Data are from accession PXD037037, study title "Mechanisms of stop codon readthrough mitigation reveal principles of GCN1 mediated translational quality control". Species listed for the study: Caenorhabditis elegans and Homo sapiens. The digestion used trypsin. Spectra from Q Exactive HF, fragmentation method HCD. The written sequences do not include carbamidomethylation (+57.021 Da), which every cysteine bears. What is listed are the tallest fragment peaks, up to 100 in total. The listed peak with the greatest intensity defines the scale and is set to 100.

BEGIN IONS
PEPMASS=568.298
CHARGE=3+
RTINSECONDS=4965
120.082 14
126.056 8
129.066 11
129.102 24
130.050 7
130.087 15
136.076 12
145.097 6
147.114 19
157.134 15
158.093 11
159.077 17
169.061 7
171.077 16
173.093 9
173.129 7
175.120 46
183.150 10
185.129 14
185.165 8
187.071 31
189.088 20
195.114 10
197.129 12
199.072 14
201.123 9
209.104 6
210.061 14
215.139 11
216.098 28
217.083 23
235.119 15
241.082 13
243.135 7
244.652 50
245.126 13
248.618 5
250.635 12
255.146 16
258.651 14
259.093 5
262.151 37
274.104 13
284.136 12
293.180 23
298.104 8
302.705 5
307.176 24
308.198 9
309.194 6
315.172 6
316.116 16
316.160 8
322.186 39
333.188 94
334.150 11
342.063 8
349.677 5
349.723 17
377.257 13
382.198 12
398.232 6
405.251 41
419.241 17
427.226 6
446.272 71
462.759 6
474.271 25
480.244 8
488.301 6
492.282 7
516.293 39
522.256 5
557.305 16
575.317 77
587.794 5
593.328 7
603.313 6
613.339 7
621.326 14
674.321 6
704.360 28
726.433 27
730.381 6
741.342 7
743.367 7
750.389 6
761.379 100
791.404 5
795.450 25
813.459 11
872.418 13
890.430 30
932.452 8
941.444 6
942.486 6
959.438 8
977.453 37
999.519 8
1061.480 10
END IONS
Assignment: LAHPPPLSEGEELASR (99%)
Formula: C74H119N21O25; Calculated monoisotopic mass: 1701.8686 Da; Bonds covered: 14 of 15; Protein: AO13 ankyrin (unc-44, Q17343); Protein's organism: Caenorhabditis elegans; Observed mass: 1701.872 Da
Peak annotations: y7+ 761.379; y3+ 333.188; y5+ 575.317; y4+ 446.272; y1+ 175.120; PPPL internal 405.251; b5+ 516.293; b3+ 322.186; y2+ 262.151; y9+ 977.453; EG internal 187.071; y8+ 890.430; y6+ 704.360; b7+ 726.433; b8-H2O+ 795.450; b6++ 307.176; SE internal 217.083; SE-CO internal 189.088; AS internal 159.077; b4+ 419.241; y5-H2O+ 557.305; EGE internal 316.116; a2+ 157.134; HP internal 235.119; SE-H2O internal 199.072; b2+ 185.129; PPPLSE internal 621.326; b5++ 258.651; SEG internal 274.104; y8-H2O+ 872.418; EE-H2O internal 241.082; y2-NH3+ 245.126; b8+ 813.459; EL-CO internal 215.139; y1-NH3+ 158.093; PP internal 195.114; PPL internal 308.198; LS internal 201.123; y3-NH3+ 316.160; EGE-H2O internal 298.104; y9-H2O+ 959.438; b10+ 999.519; y7-H2O+ 743.367; b6+ 613.339; LS-CO internal 173.129; EL internal 243.135; EG-H2O internal 169.061; PPPLS internal 492.282; b8-H2O++ 398.232; a5+ 488.301; y3-H2O+ 315.172; b9-H2O++ 462.759; AH internal 209.104; EE internal 259.093